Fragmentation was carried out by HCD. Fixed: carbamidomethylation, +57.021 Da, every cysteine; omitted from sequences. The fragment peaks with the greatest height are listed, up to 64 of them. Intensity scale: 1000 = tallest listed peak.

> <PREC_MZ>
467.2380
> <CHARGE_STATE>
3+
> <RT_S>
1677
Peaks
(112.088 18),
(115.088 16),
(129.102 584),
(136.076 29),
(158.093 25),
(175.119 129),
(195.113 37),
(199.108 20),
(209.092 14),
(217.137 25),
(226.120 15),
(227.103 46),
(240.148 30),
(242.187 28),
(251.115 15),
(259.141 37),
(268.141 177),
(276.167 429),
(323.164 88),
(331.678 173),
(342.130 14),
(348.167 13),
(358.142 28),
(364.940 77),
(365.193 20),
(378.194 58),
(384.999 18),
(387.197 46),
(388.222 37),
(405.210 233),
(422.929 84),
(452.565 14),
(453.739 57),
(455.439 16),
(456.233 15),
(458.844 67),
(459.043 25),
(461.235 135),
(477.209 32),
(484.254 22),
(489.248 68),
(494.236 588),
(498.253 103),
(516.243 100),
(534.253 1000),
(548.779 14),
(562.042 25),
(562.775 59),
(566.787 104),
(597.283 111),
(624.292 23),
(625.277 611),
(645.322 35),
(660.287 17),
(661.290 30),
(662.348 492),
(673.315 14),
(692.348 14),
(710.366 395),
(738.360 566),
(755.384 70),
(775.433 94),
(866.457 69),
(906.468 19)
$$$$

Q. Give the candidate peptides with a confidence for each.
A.
* (pyro)-QRPEMLKEETR: 99%

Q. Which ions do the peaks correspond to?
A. 112.09 [imm R-NH3], 158.09 [y1-NH3], 175.12 [y1], 199.11 [int. PE-CO], 209.09 [int. PE-H2O], 227.10 [int. PE], 240.15 [a2], 242.19 [int. LK], 251.12 [b2-NH3], 259.14 [y2-NH3], 268.14 [b2], 276.17 [y2], 323.16 [y5-NH3 2+], 331.68 [y5 2+], 348.17 [b3-NH3], 358.14 [int. PEM], 365.19 [b3], 378.19 [y9 3+], 387.20 [y3-H2O], 388.22 [y6 2+], 405.21 [y3], 453.74 [y7 2+], 461.24 [p-H2O 3+], 477.21 [b4-NH3], 489.25 [b8-H2O 2+], 494.24 [b4], 498.25 [b8 2+], 516.24 [y4-H2O], 534.25 [y4], 562.78 [b9 2+], 566.79 [y9 2+], 597.28 [a5], 625.28 [b5], 645.32 [y5-NH3], 662.35 [y5], 710.37 [a6], 738.36 [b6], 775.43 [y6], 866.46 [b7], 906.47 [y7]